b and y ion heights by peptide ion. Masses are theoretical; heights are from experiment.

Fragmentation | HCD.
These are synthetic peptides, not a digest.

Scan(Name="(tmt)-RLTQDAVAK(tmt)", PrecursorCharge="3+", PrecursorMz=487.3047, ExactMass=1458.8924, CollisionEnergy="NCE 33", ms2=[(376.276, 37, "y1"), (422.248, 100, "b5²⁺"), (447.313, 49, "y2"), (457.766, 21, "b6²⁺"), (507.301, 22, "b7²⁺"), (542.819, 7, "b8²⁺"), (546.381, 22, "y3"), (617.418, 37, "y4"), (732.445, 6, "y5"), (843.489, 6, "b5"), (860.504, 4, "y6"), (914.526, 7, "b6")])

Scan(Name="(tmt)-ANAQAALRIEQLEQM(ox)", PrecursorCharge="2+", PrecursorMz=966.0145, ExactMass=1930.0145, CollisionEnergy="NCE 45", ms2=[(166.053, 34, "y1"), (301.207, 99, "b1"), (415.250, 100, "b2"), (486.287, 56, "b3"), (513.306, 21, "b8²⁺"), (569.848, 3, "b9²⁺"), (614.346, 99, "b4"), (634.370, 24, "b10²⁺"), (685.383, 85, "b5"), (698.399, 22, "b11²⁺"), (754.941, 6, "b12²⁺"), (756.420, 98, "b6"), (819.462, 11, "b13²⁺"), (869.504, 33, "b7")])

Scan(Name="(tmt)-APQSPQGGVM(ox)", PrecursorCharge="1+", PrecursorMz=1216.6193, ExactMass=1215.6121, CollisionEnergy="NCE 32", ms2=[(166.053, 4, "y1"), (301.207, 56, "b1"), (379.165, 5, "y4"), (398.260, 7, "b2"), (507.223, 3, "y5"), (526.319, 38, "b3"), (604.276, 53, "y6"), (613.351, 100, "b4"), (691.308, 17, "y7"), (710.403, 2, "b5"), (838.462, 33, "b6"), (895.484, 19, "b7"), (916.419, 56, "y9"), (952.505, 40, "b8"), (1051.573, 52, "b9")])

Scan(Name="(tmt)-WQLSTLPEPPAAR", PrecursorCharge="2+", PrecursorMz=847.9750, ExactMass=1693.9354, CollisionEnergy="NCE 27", ms2=[(175.119, 12, "y1"), (414.246, 3, "y4"), (416.250, 19, "b1"), (511.299, 100, "y5"), (544.308, 17, "b2"), (657.392, 13, "b3"), (737.394, 18, "y7"), (744.424, 7, "b4"), (845.472, 11, "b5"), (850.478, 6, "y8"), (951.526, 4, "y9"), (958.556, 22, "b6"), (1038.558, 7, "y10"), (1151.642, 6, "y11"), (1184.651, 28, "b8"), (1279.700, 6, "y12"), (1281.704, 1, "b9"), (1520.831, 1, "b12")])

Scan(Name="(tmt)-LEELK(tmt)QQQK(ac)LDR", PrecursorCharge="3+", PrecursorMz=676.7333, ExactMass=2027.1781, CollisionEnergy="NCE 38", ms2=[(175.119, 100, "y1"), (290.146, 7, "y2"), (343.254, 41, "b1"), (403.230, 6, "y3"), (472.297, 19, "b2"), (536.344, 20, "b5²⁺"), (573.336, 12, "y4"), (600.374, 16, "b6²⁺"), (601.339, 20, "b3"), (657.888, 6, "y8²⁺"), (664.403, 15, "b7²⁺"), (701.394, 6, "y5"), (714.424, 23, "b4"), (728.432, 18, "b8²⁺"), (778.952, 7, "y10²⁺"), (813.485, 9, "b9²⁺"), (829.453, 5, "y6"), (843.473, 10, "y11²⁺"), (870.027, 2, "b10²⁺"), (927.540, 30, "b11²⁺"), (957.511, 7, "y7"), (1199.740, 1, "b6"), (1314.769, 2, "y8")])

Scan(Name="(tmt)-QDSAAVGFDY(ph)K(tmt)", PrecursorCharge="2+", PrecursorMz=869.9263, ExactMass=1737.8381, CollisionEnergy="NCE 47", ms2=[(358.229, 40, "b1"), (376.276, 27, "y1"), (473.256, 100, "b2"), (560.288, 56, "b3"), (619.305, 24, "y2"), (631.325, 62, "b4"), (702.362, 48, "b5"), (734.332, 6, "y3"), (801.430, 11, "b6"), (858.452, 17, "b7"), (938.422, 7, "y5"), (1120.547, 4, "b9")])

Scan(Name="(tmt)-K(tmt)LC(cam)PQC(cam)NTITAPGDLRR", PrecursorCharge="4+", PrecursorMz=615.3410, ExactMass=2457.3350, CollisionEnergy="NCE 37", ms2=[(175.119, 67, "y1"), (222.656, 98, "y3²⁺"), (294.218, 10, "b1²⁺"), (331.220, 5, "y2"), (350.760, 24, "b2²⁺"), (357.206, 79, "y6²⁺"), (392.725, 22, "y7²⁺"), (430.775, 100, "b3²⁺"), (443.249, 16, "y8²⁺"), (444.304, 28, "y3"), (543.331, 75, "b5²⁺"), (550.315, 8, "y10²⁺"), (587.428, 10, "b1"), (607.336, 13, "y11²⁺"), (623.346, 35, "b6²⁺"), (680.367, 57, "b7²⁺"), (687.351, 8, "y12²⁺"), (713.405, 52, "y6"), (730.891, 54, "b8²⁺"), (799.907, 7, "y14²⁺"), (837.957, 8, "b10²⁺"), (860.543, 12, "b3"), (885.490, 23, "y8")])